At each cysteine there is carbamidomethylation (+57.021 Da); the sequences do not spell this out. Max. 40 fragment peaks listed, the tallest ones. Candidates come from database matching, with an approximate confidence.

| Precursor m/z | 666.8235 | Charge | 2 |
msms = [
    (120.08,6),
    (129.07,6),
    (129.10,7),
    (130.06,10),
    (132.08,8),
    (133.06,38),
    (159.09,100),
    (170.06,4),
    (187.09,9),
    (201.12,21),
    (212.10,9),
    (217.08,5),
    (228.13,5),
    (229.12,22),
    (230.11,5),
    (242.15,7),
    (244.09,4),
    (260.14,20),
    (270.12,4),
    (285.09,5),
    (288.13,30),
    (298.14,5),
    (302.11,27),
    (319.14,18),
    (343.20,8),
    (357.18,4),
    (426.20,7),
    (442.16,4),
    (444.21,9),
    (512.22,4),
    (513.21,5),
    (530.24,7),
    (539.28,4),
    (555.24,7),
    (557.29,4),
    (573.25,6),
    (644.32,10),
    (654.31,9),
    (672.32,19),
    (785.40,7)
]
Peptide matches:
* VESEGGLIQTWN (0.90)
Mods: none; Molecular formula: C58H89N15O21; Calculated monoisotopic mass: 1331.6357 Da; Mass error: -2.5 ppm; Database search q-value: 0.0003; Protein: Glycinin G4 (GY4, P02858); Residues: 46-57
Annotation: 159.09: imm. W, 133.06: y1, 288.13: internal-TW, 302.11: y2-NH3, 229.12: b2, 201.12: a2, 260.14: internal-TW-CO, 672.32: b7, 319.14: y2, 644.32: a7, 212.10: internal-QT-H2O, 654.31: b7-H2O, 343.20: internal-IQT, 785.40: b8, 530.24: y4-H2O, 242.15: internal-IQ, 230.11: internal-QT, 217.08: internal-ES, 298.14: b3-H2O, 228.13: internal-GGL, 357.18: internal-EGGL, 244.09: internal-EGG, 270.12: internal-TW-H2O

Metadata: Alkaline extraction (pH 12.5), acid precipitation (pH 4.5), resolubilization at pH 7.2, 3 kDa ultrafiltration; DTT/IAA, S-trap trypsin digestion; nanoLC C18 100-min gradient, Orbitrap Exploris 480 DDA. Experimental condition: organism: Glycine max; material: soybean protein isolate; extract: alkaline extraction, acid precipitation, soluble at pH 7.2, ultrafiltration 3 kDa. Proteins were digested with trypsin. Instrument and fragmentation method: Orbitrap Exploris 480, HCD.